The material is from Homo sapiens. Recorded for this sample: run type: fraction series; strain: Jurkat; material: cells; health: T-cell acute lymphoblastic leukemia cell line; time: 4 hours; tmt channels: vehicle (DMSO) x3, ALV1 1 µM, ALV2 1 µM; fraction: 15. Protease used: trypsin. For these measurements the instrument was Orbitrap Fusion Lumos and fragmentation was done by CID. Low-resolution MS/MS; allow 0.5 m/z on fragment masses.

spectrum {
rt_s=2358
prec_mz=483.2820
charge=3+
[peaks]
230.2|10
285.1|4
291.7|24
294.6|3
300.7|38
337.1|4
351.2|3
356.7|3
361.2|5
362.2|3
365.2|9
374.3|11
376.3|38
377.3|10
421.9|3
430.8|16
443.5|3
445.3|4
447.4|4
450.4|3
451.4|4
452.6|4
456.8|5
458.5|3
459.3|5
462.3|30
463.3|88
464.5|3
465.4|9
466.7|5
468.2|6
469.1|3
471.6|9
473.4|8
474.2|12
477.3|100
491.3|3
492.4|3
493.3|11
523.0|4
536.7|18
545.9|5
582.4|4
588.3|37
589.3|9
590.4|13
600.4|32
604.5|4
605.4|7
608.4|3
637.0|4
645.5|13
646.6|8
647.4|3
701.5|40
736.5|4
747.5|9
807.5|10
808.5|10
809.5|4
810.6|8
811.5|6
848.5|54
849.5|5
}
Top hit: (tmt)-TQEIFHSK(tmt)
How sure: 99%
Alternative assignments: nothing close
Mods: a TMT 6/10/11-plex tag on the N-terminus and a TMT 6/10/11-plex tag on K8
Elemental formula: C60[13C]8H108N14[15N]2O18
Precursor error: +0.4 ppm
Explained intensity: 67%
Bond coverage: 6 of 7
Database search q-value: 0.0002
Labelled peaks: b2²⁺ (230.2) | y3²⁺ (300.7) | b4²⁺ (351.2) | y4-H2O²⁺ (365.2) | y4²⁺ (374.3) | y1 (376.3) | y1+i (377.3) | y5²⁺ (430.8) | y2-H2O (445.3) | b2 (459.3) | y2 (463.3) | y2+i (464.5) | precursor-H2O³⁺ (477.3) | b6²⁺ (493.3) | b7²⁺ (536.7) | y3-H2O (582.4) | b3 (588.3) | b3+i (589.3) | y3 (600.4) | b4 (701.5) | y4 (747.5) | b5 (848.5) | b5+i (849.5)